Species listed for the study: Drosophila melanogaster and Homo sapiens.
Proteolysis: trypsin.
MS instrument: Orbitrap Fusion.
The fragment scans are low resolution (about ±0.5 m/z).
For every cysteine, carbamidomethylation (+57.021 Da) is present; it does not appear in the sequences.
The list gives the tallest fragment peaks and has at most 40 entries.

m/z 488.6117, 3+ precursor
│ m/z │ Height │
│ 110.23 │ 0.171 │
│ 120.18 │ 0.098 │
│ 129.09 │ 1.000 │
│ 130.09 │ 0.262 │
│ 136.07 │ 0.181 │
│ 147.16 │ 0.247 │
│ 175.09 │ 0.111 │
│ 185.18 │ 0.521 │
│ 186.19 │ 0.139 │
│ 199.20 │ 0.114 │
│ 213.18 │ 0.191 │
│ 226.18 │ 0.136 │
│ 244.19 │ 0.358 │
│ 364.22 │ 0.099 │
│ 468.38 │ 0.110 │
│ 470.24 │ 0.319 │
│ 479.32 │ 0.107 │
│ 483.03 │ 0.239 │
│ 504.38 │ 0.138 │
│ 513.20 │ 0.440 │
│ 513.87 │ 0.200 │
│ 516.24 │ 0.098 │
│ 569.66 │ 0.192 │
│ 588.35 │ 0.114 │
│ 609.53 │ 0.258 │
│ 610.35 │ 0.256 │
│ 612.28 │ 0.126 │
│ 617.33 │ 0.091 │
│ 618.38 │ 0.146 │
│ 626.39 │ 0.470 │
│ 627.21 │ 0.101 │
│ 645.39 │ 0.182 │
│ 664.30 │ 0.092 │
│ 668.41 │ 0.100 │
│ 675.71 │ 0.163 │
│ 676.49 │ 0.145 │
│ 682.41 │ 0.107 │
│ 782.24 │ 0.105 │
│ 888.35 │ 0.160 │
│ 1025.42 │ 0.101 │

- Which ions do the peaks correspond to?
  110.23 → imm(H)
129.09 → y1-H2O
147.16 → y1
185.18 → a2
213.18 → b2
226.18 → y2-H2O
244.19 → y2
483.03 → p-H2O 3+
504.38 → y9-H2O 2+
513.20 → y9 2+
516.24 → y5
617.33 → y11-H2O 2+
626.39 → y11 2+
645.39 → y6
888.35 → y8
1025.42 → y9

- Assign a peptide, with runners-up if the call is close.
  IVLIHDQESGKPK
Estimated probability: 0.99

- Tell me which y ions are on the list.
  y1, y2, y5, y6, y8, y9 and y11.

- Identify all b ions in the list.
  b2.

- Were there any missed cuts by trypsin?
  Zero missed sites.